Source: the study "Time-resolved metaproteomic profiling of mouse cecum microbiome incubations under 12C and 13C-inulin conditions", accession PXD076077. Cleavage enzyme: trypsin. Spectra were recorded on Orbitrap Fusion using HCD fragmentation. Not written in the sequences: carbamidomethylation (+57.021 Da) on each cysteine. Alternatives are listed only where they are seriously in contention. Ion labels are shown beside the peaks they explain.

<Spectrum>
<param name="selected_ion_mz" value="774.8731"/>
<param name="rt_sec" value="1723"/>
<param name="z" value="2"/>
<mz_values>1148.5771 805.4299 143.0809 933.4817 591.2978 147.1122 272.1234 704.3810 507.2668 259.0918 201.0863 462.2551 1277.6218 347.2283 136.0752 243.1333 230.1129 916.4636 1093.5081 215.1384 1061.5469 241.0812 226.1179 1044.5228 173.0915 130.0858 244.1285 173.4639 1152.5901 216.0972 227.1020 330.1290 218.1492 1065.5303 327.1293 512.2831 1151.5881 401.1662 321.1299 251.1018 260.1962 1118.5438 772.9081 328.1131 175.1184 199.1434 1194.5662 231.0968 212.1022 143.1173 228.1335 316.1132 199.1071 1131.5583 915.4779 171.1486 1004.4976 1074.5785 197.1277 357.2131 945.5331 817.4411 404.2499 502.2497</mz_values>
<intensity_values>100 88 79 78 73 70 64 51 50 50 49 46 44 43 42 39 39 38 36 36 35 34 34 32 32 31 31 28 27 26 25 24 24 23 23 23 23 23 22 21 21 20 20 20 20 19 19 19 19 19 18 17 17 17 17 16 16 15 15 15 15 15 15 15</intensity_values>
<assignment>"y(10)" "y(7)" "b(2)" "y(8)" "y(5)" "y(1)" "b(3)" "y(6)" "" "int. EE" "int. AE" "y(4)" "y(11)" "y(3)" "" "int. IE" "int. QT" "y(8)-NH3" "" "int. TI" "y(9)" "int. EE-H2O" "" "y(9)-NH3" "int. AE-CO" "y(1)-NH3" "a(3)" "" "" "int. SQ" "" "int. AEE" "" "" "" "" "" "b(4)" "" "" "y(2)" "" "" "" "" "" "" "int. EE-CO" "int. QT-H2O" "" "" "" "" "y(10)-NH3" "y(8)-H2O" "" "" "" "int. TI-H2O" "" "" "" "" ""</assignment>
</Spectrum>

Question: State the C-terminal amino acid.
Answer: Lysine, written K.

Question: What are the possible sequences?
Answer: AAEESQQTIEDSLK
Match confidence: 99%
Close rivals: none found

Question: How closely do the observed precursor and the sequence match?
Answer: The computed m/z is 774.8730; the error is therefore +0.1 ppm.

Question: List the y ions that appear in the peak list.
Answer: y1, y2, y3, y4, y5, y6, y7, y8, y9, y10 and y11.

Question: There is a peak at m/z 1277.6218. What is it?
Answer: That's y(11) at m/z 1277.6218, in other words the last 11 residues (ESQQTIEDSLK), charge 1+.

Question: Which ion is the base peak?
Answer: m/z 1148.5771 is labelled y(10), which refers to the last 10 residues (SQQTIEDSLK), charge 1+.